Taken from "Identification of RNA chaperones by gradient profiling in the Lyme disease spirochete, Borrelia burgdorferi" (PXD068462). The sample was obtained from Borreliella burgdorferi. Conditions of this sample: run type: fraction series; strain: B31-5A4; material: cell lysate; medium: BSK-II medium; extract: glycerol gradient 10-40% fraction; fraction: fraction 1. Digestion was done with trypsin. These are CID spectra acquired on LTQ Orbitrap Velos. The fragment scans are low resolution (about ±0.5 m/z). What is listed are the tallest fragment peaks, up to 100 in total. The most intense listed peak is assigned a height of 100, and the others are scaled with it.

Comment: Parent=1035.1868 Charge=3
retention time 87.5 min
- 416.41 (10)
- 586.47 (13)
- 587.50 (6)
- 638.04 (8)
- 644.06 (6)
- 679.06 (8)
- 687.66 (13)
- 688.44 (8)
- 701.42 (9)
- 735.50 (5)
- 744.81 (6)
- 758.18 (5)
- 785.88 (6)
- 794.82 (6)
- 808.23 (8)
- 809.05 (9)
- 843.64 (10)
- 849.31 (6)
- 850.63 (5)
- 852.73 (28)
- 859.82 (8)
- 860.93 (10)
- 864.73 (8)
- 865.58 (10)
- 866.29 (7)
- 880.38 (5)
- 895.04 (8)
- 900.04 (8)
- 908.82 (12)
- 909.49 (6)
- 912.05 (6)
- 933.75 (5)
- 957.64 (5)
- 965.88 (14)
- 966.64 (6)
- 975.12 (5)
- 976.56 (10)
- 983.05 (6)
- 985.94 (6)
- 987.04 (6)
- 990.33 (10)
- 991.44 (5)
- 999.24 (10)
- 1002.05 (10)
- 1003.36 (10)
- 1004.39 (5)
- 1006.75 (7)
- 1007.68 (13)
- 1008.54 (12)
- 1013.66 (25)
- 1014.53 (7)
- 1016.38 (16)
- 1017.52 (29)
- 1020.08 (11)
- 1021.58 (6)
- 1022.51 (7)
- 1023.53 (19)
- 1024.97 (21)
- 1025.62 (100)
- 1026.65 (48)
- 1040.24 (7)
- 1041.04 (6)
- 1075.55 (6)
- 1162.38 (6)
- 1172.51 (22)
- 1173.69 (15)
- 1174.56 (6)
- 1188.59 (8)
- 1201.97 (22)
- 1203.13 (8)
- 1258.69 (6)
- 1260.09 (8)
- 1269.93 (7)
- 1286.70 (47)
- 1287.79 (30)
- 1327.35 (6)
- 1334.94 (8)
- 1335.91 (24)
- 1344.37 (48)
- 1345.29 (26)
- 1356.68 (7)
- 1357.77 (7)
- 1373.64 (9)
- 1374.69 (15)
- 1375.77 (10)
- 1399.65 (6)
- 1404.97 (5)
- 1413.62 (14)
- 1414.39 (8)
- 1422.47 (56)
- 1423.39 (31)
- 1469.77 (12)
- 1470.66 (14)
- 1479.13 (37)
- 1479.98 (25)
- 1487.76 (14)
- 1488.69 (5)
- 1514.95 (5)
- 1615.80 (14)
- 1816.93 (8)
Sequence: EAVGQGDKDFDLVITDINM(+15.99)PNLDGIGVIK selected as M+1 0.55; alternatively EAVGQGDKDFDLVITDIN(+0.98)M(+15.99)PNLDGIGVIK 0.10; alternatively EAVGQ(+0.98)GDKDFDLVITDINM(+15.99)PNLDGIGVIK 0.05; alternatively something else 0.30
Observed mass: 3102.539 Da (M+1 peak)
Labelled peaks under the best match: 416.41 = y4; 586.47 = y6; 587.50 = y6 13C; 644.06 = y12(2+); 701.42 = y7; 735.50 = b14-H2O(2+); 758.18 = y14(2+); 785.88 = b15-H2O(2+); 843.64 = b16-H2O(2+); 852.73 = b16(2+); 900.04 = b17-H2O(2+); 908.82 = b17(2+); 965.88 = b18(2+); 1007.68 = y10-H2O; 1025.62 = y10; 1026.65 = y10 13C; 1162.38 = b11; 1172.51 = y11; 1173.69 = y11 13C; 1201.97 = b22(2+); 1286.70 = y12; 1344.37 = b25(2+); 1356.68 = b13-H2O; 1357.77 = b13-H2O 13C; 1373.64 = y25(2+); 1374.69 = b13; 1375.77 = b13 13C; 1399.65 = y13; 1422.47 = b27(2+); 1469.77 = b14-H2O or b28-H2O(2+); 1479.13 = b28(2+); 1487.76 = b14; 1488.69 = b14 13C; 1514.95 = y14; 1615.80 = y15; 1816.93 = b17